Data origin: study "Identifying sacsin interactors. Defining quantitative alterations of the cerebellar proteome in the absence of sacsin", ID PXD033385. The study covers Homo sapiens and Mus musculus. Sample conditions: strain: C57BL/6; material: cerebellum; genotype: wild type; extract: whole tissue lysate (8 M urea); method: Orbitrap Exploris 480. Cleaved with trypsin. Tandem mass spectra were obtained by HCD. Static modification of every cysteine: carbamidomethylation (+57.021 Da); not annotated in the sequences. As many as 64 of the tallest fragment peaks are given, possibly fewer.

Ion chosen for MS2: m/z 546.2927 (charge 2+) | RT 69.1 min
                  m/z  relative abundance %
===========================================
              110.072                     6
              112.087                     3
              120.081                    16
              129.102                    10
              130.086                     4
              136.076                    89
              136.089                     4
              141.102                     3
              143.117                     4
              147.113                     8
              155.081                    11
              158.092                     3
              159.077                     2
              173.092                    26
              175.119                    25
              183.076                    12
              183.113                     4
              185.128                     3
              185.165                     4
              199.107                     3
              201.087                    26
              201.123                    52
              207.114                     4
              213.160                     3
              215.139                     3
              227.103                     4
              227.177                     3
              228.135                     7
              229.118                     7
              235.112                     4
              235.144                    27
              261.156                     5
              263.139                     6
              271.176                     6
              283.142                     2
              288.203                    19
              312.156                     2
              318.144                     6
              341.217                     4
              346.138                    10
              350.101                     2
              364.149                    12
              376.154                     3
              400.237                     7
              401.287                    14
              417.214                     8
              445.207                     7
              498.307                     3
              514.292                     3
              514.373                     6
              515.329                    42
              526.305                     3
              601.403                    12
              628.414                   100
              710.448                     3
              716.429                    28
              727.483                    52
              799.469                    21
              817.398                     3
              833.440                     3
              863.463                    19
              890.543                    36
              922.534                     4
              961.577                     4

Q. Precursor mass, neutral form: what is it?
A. A neutral mass of 1090.571 Da follows from (m/z − 1.00728) × 2.

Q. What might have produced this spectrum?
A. DIM[+15.9949]DSLILR - 99%

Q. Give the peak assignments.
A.
m/z 175.119: y1 +R
m/z 288.203: y2 +L
m/z 401.287: y3 +I
m/z 514.373: y4 +L
m/z 601.403: y5 +S
m/z 716.429: y6 +D
m/z 863.463: y7 +M[+15.9949]
m/z 229.118: b2 +DI
m/z 376.154: b3 +M[+15.9949]
m/z 158.092: y1-NH3
m/z 271.176: y2-NH3
m/z 799.469: y7-CH4SO
m/z 312.156: b3-CH4SO
m/z 201.123: a2
m/z 514.292: p-CH4SO^2
m/z 350.101: int M[+15.9949]DS
m/z 112.087: immonium R-NH3

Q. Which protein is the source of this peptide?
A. Leucine-rich repeat-containing protein 47 (Lrrc47, Q505F5, Mus musculus), residues 493 to 501.

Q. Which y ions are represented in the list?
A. y1, y2, y3, y4, y5, y6 and y7.